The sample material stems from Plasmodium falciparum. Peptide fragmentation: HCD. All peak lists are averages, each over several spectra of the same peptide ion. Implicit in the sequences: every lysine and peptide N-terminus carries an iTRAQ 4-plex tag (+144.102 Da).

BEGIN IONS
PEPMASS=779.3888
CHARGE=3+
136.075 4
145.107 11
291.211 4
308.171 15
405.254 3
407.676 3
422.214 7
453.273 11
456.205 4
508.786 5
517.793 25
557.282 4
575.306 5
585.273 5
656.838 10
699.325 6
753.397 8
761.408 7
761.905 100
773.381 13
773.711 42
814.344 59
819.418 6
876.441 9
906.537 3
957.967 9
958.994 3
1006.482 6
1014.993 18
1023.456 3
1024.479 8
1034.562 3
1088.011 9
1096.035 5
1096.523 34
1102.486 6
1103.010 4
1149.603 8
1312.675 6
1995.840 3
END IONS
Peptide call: YNYNDPIYDENKNNK (very strong, 99%)
PTMs: only the fixed ones | Chemical formula: C95[13C]9H154N25[15N]3O33 | Monoisotopic mass: 2335.1446 Da | Explained intensity: 83%
What each peak is: {"immonium Y": 136.075, "whole tag": 145.107, "y_1": 291.211, "b_1": 308.171, "y_2": 405.254, "b_2": 422.214, "y_5++": 453.273, "y_6-H2O++": 508.786, "y_6++": 517.793, "a_3": 557.282, "y_7++": 575.306, "b_3": 585.273, "y_8++": 656.838, "b_4": 699.325, "y_10-NH3++": 753.397, "y_10++": 761.905, "precursor-H2O+++": 773.381, "precursor-NH3+++": 773.711, "b_5": 814.344, "y_11++": 819.418, "y_12++": 876.441, "y_13++": 957.967, "b_7-H2O": 1006.482, "y_14++": 1014.993, "b_14++": 1023.456, "b_7": 1024.479, "y_7": 1149.603, "y_8": 1312.675}